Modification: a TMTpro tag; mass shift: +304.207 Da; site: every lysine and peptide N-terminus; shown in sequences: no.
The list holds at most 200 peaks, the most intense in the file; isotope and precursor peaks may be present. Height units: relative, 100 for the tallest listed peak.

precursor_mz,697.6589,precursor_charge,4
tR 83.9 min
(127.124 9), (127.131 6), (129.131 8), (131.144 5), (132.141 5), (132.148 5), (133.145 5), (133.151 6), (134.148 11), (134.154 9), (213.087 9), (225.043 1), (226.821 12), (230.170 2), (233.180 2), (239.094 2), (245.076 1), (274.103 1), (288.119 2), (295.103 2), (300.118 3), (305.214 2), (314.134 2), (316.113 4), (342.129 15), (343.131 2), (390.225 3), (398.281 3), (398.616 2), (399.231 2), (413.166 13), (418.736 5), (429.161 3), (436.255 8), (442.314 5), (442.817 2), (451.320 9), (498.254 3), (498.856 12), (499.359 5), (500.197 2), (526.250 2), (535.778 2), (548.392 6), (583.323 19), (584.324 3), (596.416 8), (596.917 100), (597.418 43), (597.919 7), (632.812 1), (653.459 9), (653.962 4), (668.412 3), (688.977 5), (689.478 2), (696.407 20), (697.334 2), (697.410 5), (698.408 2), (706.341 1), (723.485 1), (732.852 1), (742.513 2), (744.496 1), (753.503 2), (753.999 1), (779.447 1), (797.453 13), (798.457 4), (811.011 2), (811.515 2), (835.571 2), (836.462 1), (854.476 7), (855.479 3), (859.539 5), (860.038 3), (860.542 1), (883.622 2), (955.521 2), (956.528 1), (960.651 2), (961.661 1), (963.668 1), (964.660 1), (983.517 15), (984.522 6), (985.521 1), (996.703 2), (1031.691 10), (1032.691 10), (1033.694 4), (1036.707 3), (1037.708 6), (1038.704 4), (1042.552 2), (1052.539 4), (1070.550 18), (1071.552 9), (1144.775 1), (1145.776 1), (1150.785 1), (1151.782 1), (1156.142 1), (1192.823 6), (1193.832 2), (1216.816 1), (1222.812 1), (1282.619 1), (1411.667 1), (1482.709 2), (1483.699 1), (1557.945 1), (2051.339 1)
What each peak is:
ion	m/z
y1	451.320
y2	883.622
y2^2	442.314
y3	996.703
y3^2	498.856
y4^2	548.392
y5	1192.823
y5^2	596.917
y5^3	398.281
y6^2	653.459
y7^2	688.977
y8^2	753.503
y9^2	811.011
y10^2	859.539
b1	436.255
b2	583.323
b4	797.453
b5	854.476
b6	983.517
b7	1070.550
b9	1282.619
b10	1411.667
b11	1482.709
y8-H2O^2	744.496
b4-H2O	779.447
b5-H2O	836.462
b7-H2O	1052.539
a3	668.412
a6	955.521
a7	1042.552
PD internal	213.087
DE internal	245.076
GES internal	274.103
TGE internal	288.119
SPD internal	300.118
ESP internal	314.134
DEA internal	316.113
PDE internal	342.129
PDEA internal	413.166
ESPD internal	429.161
PDEAL internal	526.250
PVLK internal	742.513
cleaved tag	305.214
reporter ion	127.124
reporter ion	127.131
reporter ion	129.131
reporter ion	131.144
reporter ion	132.141
reporter ion	132.148
reporter ion	133.145
reporter ion	133.151
reporter ion	134.148
reporter ion	134.154
PDE internal isotope	343.131
y5^3 isotope	398.616
y2^2 isotope	442.817
y3^2 isotope	499.359
b2 isotope	584.324
y5^2 isotope	597.418
y5^2 2nd isotope	597.919
y6^2 isotope	653.962
y7^2 isotope	689.478
y8^2 isotope	753.999
b4 isotope	798.457
y9^2 isotope	811.515
b5 isotope	855.479
y10^2 isotope	860.038
y10^2 2nd isotope	860.542
a6 isotope	956.528
b6 isotope	984.522
b6 2nd isotope	985.521
b7 isotope	1071.552
y5 isotope	1193.832
First choice: MFITGESPDEALPVLKK
Reliability: 99%
Formula: C109[13C]21H214N22[15N]6O35S
Monoisotopic mass: 2786.6074 Da
Precursor error: -0.3 ppm
Bonds covered: 15 of 16
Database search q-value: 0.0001
Neutral mass: 2786.606 Da

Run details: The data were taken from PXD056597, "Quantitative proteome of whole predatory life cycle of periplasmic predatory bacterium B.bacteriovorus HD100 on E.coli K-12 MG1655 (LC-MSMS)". The origin of the sample is Bdellovibrio bacteriovorus HD100. The sample: strain: HD100 and K-12 MG1655; material: cell pellet; genotype: wild type; medium: Ca/HEPES buffer. Proteolysis: trypsin. Instrument for these spectra: Orbitrap Fusion Lumos.